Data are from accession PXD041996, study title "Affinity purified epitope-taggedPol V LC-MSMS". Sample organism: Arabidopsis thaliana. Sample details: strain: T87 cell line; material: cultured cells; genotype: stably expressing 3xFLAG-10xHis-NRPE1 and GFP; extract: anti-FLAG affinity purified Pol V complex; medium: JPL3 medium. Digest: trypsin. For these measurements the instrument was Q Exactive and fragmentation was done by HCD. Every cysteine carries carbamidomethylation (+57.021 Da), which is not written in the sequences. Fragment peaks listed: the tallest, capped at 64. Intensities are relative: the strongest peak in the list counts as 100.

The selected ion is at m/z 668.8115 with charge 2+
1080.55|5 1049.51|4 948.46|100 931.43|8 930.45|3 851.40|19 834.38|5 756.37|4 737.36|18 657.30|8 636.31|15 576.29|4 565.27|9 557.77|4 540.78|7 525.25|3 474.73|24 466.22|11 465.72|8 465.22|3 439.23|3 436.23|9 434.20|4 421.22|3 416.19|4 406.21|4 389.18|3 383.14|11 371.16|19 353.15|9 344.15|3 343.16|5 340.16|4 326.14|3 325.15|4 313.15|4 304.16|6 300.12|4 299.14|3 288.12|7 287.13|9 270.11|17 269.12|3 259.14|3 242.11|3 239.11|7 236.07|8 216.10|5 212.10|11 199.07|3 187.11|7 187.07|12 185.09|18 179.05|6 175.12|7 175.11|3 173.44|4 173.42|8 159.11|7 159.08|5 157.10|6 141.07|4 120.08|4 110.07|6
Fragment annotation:
948.46,y8
474.73,y8++
371.16,b4-H2O
851.40,y7
737.36,y6
270.11,b3-H2O
636.31,y5
187.07,b2
212.10,int(PN)
466.22,y8-NH3++
565.27,y4
287.13,int(NTA)
436.23,y3
931.43,y8-NH3
465.72,y8-H2O++
175.12,y1
288.12,b3
834.38,y7-NH3
159.08,a2
216.10,int(NT)
1049.51,y9
120.08,immonium F
313.15,int(TPN)
525.25,y9++
930.45,y8-H2O
269.12,int(NTA-H2O)
Top candidate: ADTTPNTAENFR [very strong]
Explained intensity: 63%; Source protein: Peptidyl-prolyl cis-trans isomerase CYP18-4 (CYP18-4, Q42406); Position in protein: 26-37; Protein's organism: Arabidopsis thaliana; Observed mass: 1335.608 Da; Specificity: one end was not made by the enzyme; Order not shown by the fragments: A1-D2, N10-F11